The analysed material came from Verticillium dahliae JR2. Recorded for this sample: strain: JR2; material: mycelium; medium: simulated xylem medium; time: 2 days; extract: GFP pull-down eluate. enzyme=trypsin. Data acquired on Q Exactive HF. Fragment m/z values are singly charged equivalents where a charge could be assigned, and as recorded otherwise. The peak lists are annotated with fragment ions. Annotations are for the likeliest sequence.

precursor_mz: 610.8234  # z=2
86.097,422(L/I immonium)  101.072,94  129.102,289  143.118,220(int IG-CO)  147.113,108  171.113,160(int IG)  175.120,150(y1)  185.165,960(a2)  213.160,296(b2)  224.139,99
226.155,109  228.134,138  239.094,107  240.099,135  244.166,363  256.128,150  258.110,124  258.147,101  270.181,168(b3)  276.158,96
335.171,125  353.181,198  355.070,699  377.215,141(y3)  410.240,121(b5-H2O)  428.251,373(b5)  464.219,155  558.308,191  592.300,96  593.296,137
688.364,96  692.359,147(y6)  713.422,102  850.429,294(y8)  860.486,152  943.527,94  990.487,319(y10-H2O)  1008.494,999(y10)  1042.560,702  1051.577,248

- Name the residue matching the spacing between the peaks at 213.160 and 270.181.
  The gap amounts to 57.021; the matching residue is glycine (G) at residue mass 57.021.

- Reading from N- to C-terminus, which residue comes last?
  R, arginine.

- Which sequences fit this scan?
  VIGTGTSLDTTR
Estimated probability: 90%
Alternatives: none in contention

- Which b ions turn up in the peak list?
  b2, b3 and b5.

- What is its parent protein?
  L-lactate dehydrogenase (VDGE_02077, A0A444RXW3), residues 150 to 161; the same sequence is also encoded elsewhere (other genes: 1).

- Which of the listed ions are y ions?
  y1, y3, y6, y8 and y10.

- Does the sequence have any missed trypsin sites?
  No missed sites.